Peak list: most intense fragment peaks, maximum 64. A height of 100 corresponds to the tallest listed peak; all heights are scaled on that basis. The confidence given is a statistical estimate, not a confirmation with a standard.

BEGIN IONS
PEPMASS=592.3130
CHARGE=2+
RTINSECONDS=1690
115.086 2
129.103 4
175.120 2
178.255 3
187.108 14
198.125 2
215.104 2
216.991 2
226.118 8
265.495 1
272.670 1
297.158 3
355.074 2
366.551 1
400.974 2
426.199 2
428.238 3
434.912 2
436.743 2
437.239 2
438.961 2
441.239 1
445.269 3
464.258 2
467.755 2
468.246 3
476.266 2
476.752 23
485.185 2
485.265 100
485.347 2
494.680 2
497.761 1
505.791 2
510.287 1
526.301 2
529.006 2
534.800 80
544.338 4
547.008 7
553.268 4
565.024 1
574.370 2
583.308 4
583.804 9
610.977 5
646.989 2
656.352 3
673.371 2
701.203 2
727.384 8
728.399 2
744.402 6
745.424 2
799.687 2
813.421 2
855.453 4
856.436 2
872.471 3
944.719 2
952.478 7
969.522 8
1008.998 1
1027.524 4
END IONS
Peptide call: DVPQAEVGRGR, confident, 99%
Molecular formula: C48H82N18O17 | Calculated mass: 1182.6105 Da | Error: +0.8 ppm | Backbone bonds with an ion: 9 of 10 | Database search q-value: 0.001 | Precursor neutral mass: 1182.611 Da
Annotation: 175.120 -> y1, 187.108 -> a2, 198.125 -> int PQ-CO, 215.104 -> b2, 226.118 -> int PQ, 272.670 -> y5++, 297.158 -> int PQA, 426.199 -> int PQAE, 428.238 -> y4-NH3, 436.743 -> y8++, 445.269 -> y4, 476.266 -> y9-H2O++, 476.752 -> b9++, 485.265 -> y9++, 534.800 -> y10++, 544.338 -> y5, 583.308 -> parent-H2O++, 583.804 -> parent-NH3++, 656.352 -> y6-NH3, 673.371 -> y6, 727.384 -> y7-NH3, 744.402 -> y7, 855.453 -> y8-NH3, 872.471 -> y8, 952.478 -> b9, 969.522 -> y9

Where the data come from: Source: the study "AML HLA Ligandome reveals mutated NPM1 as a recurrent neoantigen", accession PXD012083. Sample organism: Homo sapiens. Sample details: clinical group: acute myeloid leukemia; extract: HLA-bound peptides (immunoprecipitation). The experiment did not involve protease digestion of the sample. Spectra were acquired by HCD fragmentation.